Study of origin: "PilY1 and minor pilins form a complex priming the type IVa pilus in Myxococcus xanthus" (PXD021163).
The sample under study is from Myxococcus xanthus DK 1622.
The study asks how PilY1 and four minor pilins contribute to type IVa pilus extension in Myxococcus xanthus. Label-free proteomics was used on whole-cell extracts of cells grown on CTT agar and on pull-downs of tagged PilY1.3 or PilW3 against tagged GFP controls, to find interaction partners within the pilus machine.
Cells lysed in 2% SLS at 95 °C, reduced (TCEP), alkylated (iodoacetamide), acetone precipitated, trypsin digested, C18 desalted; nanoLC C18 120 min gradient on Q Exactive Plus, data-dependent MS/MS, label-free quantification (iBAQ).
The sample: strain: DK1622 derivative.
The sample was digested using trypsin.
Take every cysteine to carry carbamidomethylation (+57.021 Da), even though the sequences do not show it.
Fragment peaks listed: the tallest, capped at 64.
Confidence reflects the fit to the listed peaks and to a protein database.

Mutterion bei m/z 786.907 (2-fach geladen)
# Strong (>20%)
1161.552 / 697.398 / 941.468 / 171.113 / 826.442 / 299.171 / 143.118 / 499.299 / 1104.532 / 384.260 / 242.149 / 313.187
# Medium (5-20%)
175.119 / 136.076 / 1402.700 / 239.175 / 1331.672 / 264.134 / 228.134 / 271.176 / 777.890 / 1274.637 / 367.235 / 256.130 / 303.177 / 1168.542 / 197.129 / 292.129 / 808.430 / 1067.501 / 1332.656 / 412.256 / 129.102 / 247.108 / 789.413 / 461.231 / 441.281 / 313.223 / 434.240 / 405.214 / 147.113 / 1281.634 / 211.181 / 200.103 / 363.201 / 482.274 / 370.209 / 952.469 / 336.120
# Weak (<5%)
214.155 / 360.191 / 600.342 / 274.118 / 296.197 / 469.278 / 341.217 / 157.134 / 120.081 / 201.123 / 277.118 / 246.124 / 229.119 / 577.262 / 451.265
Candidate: AVAGLGYDEPTPVQR (0.99)
Molecular formula: C69H109N19O23
Calculated mass: 1571.7944 Da
Explained intensity: 74%
Backbone bonds with an ion: 12 of 14
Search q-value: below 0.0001
Organism: Myxococcus xanthus
Observed mass: 1571.799 Da
Order taken from the database: A1-V2, P12-V13
Assigned peaks: 136.076 is imm Y; 143.118 is a2; 171.113 is b2; 175.119 is y1; 197.129 is int(PV); 214.155 is a3; 228.134 is int(VQ); 242.149 is b3; 271.176 is a4; 299.171 is b4; 303.177 is y2; 336.120 is int(GYD); 341.217 is int(VAGL); 384.260 is a5; 405.214 is y7-NH3^2; 412.256 is b5; 441.281 is a6; 451.265 is b6-H2O; 469.278 is b6; 482.274 is y4-NH3; 499.299 is y4; 600.342 is y5; 697.398 is y6; 808.430 is y7-H2O; 826.442 is y7; 941.468 is y8; 1104.532 is y9; 1161.552 is y10; 1274.637 is y11; 1402.700 is y13
Likely co-fragmented peptide: QYLTDYSLQQGEK [z=2] - 147.113 is y1; 292.129 is b2; 789.413 is y7; 952.469 is y8; 1067.501 is y9; 1168.542 is y10; 1281.634 is y11